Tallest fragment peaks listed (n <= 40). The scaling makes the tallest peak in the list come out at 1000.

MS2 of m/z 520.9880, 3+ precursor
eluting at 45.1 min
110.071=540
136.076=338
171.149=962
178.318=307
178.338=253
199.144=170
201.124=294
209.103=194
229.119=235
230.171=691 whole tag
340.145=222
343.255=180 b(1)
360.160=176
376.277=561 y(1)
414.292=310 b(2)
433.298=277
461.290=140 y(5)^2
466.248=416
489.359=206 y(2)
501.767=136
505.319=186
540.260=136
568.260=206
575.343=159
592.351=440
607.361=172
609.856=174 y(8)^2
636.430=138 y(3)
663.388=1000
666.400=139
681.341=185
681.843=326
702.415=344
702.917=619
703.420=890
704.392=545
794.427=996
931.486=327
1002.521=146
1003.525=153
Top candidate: (+229.16)-LAPEREFIK(+229.16) (90%)
Modifications: a TMT 6/10/11-plex tag on the N-terminus and a TMT 6/10/11-plex tag on K9
Calculated mass: 1559.9441 Da
Intensity explained: 17%
Bonds covered: 6 of 8
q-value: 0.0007
Protein match: Phosphatidylinositol 4-kinase beta (PI4KB, Q9UBF8)
Protein's organism: Homo sapiens
Stretches of unproven order: P3-E4, R5-E6

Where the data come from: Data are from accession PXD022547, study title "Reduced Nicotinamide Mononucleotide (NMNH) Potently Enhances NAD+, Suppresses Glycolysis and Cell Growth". Sampled organism(s): Homo sapiens. The sample: material: cultured cells. The peptides come from proteins digested with trypsin. The measurements used Orbitrap Fusion Lumos as the mass spectrometer and HCD for fragmentation.